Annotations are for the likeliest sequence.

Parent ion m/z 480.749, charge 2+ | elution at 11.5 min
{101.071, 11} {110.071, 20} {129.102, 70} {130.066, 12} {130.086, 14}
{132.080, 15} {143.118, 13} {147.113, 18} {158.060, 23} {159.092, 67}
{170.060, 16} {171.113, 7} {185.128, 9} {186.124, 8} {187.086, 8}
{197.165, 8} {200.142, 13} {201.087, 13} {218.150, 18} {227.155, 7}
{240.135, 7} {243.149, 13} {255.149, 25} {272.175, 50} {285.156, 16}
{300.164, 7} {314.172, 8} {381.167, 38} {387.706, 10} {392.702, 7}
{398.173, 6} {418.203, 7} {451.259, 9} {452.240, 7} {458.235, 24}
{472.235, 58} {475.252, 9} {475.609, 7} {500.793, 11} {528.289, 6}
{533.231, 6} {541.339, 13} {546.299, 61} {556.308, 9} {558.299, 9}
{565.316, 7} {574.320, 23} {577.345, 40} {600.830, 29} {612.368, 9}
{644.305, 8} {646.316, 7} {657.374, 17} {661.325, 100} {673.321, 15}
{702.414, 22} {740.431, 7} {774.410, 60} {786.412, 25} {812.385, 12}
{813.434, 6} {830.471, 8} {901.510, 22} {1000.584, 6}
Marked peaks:
- imm Q, 101.071
- y1-H2O, 129.102
- y1-NH3, 130.086
- y1, 147.113
- imm W, 159.092
- a2, 272.175
- y6++, 387.706
- parent-NH3++, 472.235
- y4-H2O, 528.289
- y4, 546.299
- y5-NH3, 644.305
- y5, 661.325
- y6, 774.410
Potential peptides:
* WLDQRDK, 98%
Molecular formula: C42H65N13O13; Calculated mass: 959.4825 Da; Share of listed intensity explained: 44%; Backbone bonds with an ion: 4 of 6; Protein match: Sulfatase (Amuc_1033, B2UQX4); Protein's organism: Akkermansia muciniphila
Probable co-eluting peptide: KLAEVAQKVQEAK (3+, m/z 481.28): y2 218.150, y4 475.252, y5 574.320, b6 612.368, y6 702.414, b7 740.431, y7 830.471, y8 901.510

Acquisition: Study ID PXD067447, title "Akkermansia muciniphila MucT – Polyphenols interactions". Species sampled: Akkermansia muciniphila ATCC BAA-835. Sample conditions: strain: MucT (ATCC BAA-835); material: cells; medium: basal medium; treatment: vehicle control; time: 21 h. The digestion used trypsin. Acquired on Orbitrap Exploris 480 with HCD.